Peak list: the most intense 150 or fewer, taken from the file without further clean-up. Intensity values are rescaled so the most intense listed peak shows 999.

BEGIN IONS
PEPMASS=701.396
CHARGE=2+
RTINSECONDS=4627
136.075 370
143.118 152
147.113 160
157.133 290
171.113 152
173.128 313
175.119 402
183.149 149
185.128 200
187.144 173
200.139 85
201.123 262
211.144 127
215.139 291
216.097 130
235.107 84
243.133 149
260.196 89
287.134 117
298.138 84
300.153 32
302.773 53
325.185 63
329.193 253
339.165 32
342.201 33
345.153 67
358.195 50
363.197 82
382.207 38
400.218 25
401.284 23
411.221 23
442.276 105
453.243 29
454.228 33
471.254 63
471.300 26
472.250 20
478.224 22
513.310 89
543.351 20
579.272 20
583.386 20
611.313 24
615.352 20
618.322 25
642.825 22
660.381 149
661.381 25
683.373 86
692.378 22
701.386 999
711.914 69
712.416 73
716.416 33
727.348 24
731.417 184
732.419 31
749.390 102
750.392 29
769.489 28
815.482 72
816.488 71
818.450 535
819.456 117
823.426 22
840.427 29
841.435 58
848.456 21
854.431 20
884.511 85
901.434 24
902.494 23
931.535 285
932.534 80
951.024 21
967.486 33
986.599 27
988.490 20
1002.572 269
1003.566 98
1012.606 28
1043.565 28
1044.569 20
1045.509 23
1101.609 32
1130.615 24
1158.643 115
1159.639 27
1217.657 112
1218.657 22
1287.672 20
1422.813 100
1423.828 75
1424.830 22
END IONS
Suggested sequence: ALSQALSAFALPGR
Estimated confidence: 99%
Formula: C63H104N18O18; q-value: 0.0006; Residues whose order the peaks leave open: A1-L2, S3-Q4, P12-G13
Identified fragments:
* 157.133 = a2
* 175.119 = y1
* 185.128 = b2
* 287.134 = int SQA
* 329.193 = y3
* 382.207 = b4-18
* 400.218 = b4
* 442.276 = y4
* 453.243 = b5-18
* 454.228 = b5-17
* 471.254 = b5
* 513.310 = y5
* 660.381 = y6
* 661.381 = y6 M+1
* 731.417 = y7
* 732.419 = y7 M+1
* 818.450 = y8
* 819.456 = y8 M+1
* 931.535 = y9
* 932.534 = y9 M+1
* 1002.572 = y10
* 1217.657 = y12
* 1218.657 = y12 M+1

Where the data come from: Enzymatic digestion was performed using trypsin. Which instrument? Q Exactive.